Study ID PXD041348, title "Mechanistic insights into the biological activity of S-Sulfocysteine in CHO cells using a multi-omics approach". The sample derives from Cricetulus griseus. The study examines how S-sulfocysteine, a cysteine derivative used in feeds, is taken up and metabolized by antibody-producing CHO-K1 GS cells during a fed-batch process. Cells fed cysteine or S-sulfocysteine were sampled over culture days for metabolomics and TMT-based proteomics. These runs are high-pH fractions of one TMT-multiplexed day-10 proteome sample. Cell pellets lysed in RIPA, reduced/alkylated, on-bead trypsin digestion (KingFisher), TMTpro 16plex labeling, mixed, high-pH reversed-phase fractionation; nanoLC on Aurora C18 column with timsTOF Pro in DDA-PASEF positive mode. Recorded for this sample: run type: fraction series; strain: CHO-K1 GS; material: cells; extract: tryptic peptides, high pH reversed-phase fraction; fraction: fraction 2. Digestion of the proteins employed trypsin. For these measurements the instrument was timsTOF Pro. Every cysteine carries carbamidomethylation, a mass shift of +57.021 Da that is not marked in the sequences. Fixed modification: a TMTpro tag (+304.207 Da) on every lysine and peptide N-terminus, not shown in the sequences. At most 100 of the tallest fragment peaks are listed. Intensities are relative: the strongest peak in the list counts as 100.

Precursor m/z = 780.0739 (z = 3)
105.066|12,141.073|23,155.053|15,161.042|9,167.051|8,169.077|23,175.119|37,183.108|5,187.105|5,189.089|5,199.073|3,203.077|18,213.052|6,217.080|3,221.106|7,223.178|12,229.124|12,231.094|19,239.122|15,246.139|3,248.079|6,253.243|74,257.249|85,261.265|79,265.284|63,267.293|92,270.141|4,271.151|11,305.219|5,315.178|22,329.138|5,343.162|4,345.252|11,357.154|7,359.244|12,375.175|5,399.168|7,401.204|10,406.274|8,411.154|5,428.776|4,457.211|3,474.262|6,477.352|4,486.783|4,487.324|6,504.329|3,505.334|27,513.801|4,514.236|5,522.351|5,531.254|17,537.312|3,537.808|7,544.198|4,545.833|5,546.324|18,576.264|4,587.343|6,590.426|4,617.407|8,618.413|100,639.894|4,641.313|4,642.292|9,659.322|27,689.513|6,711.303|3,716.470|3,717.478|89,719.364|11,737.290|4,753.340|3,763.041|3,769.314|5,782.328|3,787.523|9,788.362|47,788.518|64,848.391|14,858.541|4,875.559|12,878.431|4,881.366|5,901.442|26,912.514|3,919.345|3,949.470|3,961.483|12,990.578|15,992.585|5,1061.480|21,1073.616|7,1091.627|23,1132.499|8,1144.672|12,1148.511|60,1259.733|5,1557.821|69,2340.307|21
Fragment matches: {"175.119": "y1", "357.154": "GNNA internal", "457.211": "y4-NH3", "487.324": "b2-H2O", "505.334": "b2", "514.236": "y5-NH3", "590.426": "a3", "618.413": "b3", "642.292": "y6-NH3", "659.322": "y6", "717.478": "b4", "788.362": "y7", "788.518": "b5", "875.559": "b6", "901.442": "y8", "990.578": "b7", "1061.480": "y9", "1073.616": "b8-H2O", "1091.627": "b8", "1148.511": "y10"}
Best hit: TVLVASDTVSCLEQGNNAR
Certainty: very high, 99%
Modifications: only the fixed ones; Molecular formula: C90[13C]7H165N27[15N]2O35S; Calculated monoisotopic mass: 2337.1919 Da; Error: +3.4 ppm; Share of listed intensity explained: 36%; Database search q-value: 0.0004; Neutral mass: 2337.200 Da